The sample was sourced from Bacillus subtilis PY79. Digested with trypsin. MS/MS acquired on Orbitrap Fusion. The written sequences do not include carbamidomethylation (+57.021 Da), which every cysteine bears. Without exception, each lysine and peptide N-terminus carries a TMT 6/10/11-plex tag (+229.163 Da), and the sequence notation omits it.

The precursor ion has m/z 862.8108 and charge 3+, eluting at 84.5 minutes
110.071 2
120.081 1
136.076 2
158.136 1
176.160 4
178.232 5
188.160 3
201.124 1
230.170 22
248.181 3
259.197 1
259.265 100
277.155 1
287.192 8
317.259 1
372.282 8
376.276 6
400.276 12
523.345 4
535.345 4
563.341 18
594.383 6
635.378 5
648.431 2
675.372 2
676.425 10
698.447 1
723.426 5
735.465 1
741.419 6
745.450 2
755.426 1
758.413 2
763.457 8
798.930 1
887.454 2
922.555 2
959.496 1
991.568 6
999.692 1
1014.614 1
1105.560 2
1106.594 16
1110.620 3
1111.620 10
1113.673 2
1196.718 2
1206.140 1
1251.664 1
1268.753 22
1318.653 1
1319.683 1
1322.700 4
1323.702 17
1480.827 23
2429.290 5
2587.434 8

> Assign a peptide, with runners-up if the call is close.
GLYLSIDDPDGMKEAFK (firm, 99%)

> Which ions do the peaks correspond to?
1480.827 is y9, 230.170 is intact tag, 1268.753 is y7, 563.341 is b3, 1106.594 is b8, 400.276 is b2, 676.425 is b4, 763.457 is b5, 287.192 is b1, 372.282 is a2, 376.276 is y1, 991.568 is b7, 594.383 is y3, 723.426 is y4, 523.345 is y2, 535.345 is a3, 136.076 is Y immonium, 648.431 is a4, 887.454 is PDGMKE internal, 675.372 is GMKE internal, 745.450 is b5-H2O, 758.413 is PDGMK internal, 735.465 is a5, 259.197 is a1, 120.081 is F immonium, 201.124 is LS internal, 277.155 is LY internal